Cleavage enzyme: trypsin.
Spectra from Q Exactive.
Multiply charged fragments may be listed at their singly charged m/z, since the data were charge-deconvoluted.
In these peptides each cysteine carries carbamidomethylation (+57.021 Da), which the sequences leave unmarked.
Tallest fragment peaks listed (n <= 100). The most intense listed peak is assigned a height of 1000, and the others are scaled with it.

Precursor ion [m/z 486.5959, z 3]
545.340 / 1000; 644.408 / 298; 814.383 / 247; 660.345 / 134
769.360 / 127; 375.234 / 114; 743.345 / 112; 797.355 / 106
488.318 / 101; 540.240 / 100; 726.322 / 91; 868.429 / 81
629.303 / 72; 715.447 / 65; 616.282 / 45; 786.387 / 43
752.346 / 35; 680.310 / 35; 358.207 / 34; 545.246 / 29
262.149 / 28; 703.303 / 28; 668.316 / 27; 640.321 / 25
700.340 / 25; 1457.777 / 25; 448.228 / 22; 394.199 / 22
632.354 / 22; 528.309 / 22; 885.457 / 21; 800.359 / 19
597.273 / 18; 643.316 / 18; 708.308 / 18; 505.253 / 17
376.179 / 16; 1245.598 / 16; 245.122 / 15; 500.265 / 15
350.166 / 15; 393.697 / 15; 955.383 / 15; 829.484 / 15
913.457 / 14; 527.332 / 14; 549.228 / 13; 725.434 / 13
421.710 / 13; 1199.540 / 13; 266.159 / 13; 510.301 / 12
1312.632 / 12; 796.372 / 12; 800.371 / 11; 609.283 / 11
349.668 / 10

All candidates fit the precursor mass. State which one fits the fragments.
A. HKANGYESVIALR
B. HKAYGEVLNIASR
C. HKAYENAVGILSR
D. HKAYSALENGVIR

(C)

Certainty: 99%
Identified fragments: 245.122 y2-NH3, 262.149 y2, 266.159 b2, 358.207 y3-NH3, 375.234 y3, 448.228 b8-H2O++, 488.318 y4, 500.265 b4, 527.332 y5-H2O, 528.309 y5-NH3, 545.340 y5, 629.303 b5, 644.408 y6, 715.447 y7, 726.322 b6-NH3, 743.345 b6, 786.387 a7, 796.372 b7-H2O, 797.355 b7-NH3, 814.383 b7, 829.484 y8, 885.457 a8, 913.457 b8, 1457.777 precursor